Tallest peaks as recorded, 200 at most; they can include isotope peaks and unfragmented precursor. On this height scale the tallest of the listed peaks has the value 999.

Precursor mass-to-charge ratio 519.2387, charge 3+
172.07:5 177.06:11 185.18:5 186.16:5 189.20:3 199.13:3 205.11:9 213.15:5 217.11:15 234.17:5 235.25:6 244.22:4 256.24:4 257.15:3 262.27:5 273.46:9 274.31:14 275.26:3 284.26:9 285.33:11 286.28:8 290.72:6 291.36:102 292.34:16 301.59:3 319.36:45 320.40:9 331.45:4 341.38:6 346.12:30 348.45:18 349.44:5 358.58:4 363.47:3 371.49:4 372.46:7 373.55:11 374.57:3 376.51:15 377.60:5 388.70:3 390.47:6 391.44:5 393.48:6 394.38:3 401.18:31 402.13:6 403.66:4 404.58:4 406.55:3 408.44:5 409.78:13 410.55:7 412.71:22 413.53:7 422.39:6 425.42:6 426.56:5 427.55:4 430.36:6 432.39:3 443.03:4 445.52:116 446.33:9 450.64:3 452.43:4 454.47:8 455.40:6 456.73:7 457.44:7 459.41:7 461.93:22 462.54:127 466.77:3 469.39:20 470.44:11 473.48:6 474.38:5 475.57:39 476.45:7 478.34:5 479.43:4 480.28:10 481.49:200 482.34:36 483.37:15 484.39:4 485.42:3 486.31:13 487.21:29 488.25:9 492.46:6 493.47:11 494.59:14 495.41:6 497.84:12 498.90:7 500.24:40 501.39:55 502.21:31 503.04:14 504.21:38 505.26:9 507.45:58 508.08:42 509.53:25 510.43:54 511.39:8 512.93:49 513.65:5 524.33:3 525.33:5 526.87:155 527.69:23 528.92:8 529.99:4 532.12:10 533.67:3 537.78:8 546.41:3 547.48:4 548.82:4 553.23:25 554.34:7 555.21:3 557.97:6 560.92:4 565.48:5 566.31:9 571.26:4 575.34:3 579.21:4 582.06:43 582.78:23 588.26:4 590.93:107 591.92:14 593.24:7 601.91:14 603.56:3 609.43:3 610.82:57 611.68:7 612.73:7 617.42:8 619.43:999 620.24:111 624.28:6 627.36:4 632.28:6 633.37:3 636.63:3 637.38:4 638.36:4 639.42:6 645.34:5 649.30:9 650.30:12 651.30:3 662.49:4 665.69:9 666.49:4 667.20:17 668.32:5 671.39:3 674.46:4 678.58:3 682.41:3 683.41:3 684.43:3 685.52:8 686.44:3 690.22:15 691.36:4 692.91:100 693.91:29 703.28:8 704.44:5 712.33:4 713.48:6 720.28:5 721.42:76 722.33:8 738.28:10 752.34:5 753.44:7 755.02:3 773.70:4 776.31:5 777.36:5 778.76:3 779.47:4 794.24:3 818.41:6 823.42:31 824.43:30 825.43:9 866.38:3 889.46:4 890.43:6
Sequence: GGGFGQYAQHAGSYR [firm, 99%]
Modified residues: none; Molecular formula: C68H94N22O21; Calculated monoisotopic mass: 1554.6964 Da; Error: -1.4 ppm; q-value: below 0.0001; Protein match: Uncharacterized protein (BEMITA_LOCUS9348, A0A9P0F656); Precursor neutral mass: 1554.694 Da
Fragment matches: 553.23: y5, 445.52: y8^2, 526.87: y9^2, 590.93: y10^2, 619.43: y11^2, 692.91: y12^2, 462.54: y12^3, 481.49: y13^3, 319.36: b4, 504.21: b6, 487.21: b6-17, 291.36: y8-18^3 or a4, 488.25: b6-17 isotope, 505.26: b6 isotope, 554.34: y5 isotope

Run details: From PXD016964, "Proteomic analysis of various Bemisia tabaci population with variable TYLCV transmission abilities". The sample is from Bemisia tabaci. Experimental condition: material: whole adult insects; medium: cotton seedlings. The digest was prepared with trypsin. Measurements were performed with LTQ Orbitrap Velos as the instrument. Fragment m/z values are accurate only to about 0.5.